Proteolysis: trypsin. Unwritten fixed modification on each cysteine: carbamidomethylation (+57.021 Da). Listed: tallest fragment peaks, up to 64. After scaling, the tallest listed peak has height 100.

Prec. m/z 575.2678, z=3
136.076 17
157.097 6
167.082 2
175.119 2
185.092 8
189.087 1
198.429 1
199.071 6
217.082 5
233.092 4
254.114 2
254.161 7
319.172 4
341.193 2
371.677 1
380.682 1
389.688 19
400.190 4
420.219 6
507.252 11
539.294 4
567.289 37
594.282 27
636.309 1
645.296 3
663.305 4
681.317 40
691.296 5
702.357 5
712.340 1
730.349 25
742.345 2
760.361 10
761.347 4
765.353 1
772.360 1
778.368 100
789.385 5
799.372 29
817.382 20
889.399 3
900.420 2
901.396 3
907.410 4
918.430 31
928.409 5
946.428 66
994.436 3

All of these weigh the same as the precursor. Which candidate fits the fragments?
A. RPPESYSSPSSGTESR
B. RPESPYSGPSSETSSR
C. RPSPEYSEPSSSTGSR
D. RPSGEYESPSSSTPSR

(C)
The b and y ion matches total 7 for A, 7 for B, 16 for C and 3 for D.

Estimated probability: 0.99
Peaks accounted for:
Imm-Y 136.076
internal PS-CO 157.097
internal PS-H2O 167.082
y1 175.119
internal PS 185.092
internal ST 189.087
internal SE-H2O 199.071
internal SE 217.082
b2 254.161
y3 319.172
b3 341.193
y8-H2O++ 380.682
y8++ 389.688
b7-H2O++ 400.190
y4 420.219
y5 507.252
a5 539.294
b5 567.289
y6 594.282
y7-H2O 663.305
y7 681.317
a6 702.357
b6-H2O 712.340
b6 730.349
y8-H2O 760.361
y8-NH3 761.347
y8 778.368
a7 789.385
b7-H2O 799.372
b7 817.382
y9-H2O 889.399
y9 907.410
a8 918.430
b8-H2O 928.409
b8 946.428
y10 994.436